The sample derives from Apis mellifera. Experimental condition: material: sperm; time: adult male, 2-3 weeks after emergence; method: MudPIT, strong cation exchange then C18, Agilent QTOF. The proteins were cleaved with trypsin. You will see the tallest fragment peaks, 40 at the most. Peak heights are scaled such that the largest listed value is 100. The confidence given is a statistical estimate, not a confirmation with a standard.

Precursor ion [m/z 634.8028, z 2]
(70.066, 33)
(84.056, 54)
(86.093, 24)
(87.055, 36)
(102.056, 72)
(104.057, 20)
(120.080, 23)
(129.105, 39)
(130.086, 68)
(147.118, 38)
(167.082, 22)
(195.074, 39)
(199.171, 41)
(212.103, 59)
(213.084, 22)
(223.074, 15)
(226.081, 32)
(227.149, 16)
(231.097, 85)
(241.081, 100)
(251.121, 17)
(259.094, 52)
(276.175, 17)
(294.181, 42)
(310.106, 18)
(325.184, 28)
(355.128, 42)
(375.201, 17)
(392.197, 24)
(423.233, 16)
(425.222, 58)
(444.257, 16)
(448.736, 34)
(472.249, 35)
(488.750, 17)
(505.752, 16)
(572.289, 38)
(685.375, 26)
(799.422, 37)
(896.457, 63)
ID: EENPNLFMFK (confident)
Chemical formula: C58H85N13O17S | Precursor mass error: +0.3 ppm | Matched intensity: 76% | Bonds covered: 8 of 9 | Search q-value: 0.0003
Assigned peaks:
147.12 → y1
294.18 → y2
425.22 → y3
572.29 → y4
685.38 → y5
799.42 → y6
896.46 → y7
448.74 → y7(2+)
505.75 → y8(2+)
259.09 → b2
129.11 → y1-18
130.09 → y1-17
276.18 → y2-18
241.08 → b2-18
355.13 → b3-18
102.06 → a1
231.10 → a2
212.10 → int NP
325.18 → int PNL
375.20 → int NLF
392.20 → int LFM
472.25 → int PNLF
70.07 → imm. P
86.09 → imm. L/I
87.06 → imm. N
120.08 → imm. F